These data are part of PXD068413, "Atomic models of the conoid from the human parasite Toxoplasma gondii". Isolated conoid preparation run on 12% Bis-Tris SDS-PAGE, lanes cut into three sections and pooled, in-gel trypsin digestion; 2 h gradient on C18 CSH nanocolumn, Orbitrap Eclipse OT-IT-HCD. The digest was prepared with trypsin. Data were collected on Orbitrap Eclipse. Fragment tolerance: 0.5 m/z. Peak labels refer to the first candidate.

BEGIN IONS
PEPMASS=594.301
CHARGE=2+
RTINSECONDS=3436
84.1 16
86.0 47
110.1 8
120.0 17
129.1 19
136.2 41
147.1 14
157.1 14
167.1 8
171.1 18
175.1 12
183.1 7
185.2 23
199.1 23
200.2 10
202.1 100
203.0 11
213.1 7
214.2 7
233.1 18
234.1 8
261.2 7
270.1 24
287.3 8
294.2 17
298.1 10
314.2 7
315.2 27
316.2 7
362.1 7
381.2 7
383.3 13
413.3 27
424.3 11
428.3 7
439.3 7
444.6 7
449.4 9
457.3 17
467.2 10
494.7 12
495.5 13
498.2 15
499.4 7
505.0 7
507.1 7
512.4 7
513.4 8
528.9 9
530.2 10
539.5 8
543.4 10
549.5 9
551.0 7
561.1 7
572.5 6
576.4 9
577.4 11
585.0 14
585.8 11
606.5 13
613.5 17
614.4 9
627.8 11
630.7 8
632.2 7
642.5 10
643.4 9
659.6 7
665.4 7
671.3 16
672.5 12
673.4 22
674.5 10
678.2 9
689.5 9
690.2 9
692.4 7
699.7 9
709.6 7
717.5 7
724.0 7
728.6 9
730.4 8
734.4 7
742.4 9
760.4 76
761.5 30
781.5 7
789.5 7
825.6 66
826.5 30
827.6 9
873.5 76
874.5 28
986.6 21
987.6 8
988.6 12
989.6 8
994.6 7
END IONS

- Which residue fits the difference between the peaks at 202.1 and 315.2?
  The peaks are 113.1 apart, matching leucine or isoleucine (L/I) with residue mass 113.1.

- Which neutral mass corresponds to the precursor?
  First m/z − 1.00728, then × 2: 1186.587 Da.

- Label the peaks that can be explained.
  y1+ +K at 147.1, y2+ +F at 294.2, y3+ +Y at 457.3, y5+ +SE at 673.4, y6+ +S at 760.4, y7+ +L at 873.5, y8+ +I at 986.6, y9++ +N at 551.0, b2+ +SN at 202.1, b3+ +I at 315.2, b4+ +L at 428.3, y3-H2O+ at 439.3, y6-H2O+ at 742.4, b2-NH3+ at 185.2, b3-NH3+ at 298.1, a3+ at 287.3, imm(L/I) at 86.0, imm(F) at 120.0, imm(Y) at 136.2, y5+ isotope at 674.5, y6+ isotope at 761.5, y7+ isotope at 874.5, y8+ isotope at 987.6

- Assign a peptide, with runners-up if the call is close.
  SNILSSEYFK, 0.99

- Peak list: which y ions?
  y1, y2, y3, y5, y6, y7, y8 and y9.

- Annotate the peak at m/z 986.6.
  The peak at m/z 986.6 is assigned to y8+, which represents the last 8 residues (ILSSEYFK), charge 1+.

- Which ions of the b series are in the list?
  b2, b3 and b4.